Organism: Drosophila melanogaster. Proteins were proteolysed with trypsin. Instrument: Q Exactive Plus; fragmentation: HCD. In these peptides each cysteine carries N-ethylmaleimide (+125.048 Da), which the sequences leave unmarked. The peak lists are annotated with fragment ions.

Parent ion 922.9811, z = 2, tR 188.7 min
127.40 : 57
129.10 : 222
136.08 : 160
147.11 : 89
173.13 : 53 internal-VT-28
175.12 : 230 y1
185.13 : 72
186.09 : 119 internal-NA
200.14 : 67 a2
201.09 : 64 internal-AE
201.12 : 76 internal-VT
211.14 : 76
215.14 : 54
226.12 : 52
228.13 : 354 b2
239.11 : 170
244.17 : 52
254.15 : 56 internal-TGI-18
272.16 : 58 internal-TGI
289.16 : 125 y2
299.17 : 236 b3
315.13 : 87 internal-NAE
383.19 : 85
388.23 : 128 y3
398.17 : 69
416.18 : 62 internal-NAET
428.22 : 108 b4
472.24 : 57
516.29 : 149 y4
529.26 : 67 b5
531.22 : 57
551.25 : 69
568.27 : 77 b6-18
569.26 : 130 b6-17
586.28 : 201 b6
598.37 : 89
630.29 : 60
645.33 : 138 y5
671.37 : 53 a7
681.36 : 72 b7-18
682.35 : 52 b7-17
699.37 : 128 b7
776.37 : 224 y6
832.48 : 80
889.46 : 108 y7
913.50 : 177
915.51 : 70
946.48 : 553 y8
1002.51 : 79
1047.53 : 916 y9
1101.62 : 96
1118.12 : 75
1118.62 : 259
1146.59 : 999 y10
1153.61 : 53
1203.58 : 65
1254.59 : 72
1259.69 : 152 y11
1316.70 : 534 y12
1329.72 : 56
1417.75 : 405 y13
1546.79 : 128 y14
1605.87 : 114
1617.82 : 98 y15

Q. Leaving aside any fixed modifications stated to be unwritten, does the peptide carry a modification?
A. Nope.

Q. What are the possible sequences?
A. INAETGIVTGLMEQVNR, 99%

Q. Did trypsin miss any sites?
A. Zero missed sites.

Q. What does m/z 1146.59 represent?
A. m/z 1146.59, ion y10, the last 10 residues (VTGLMEQVNR), charge 1+.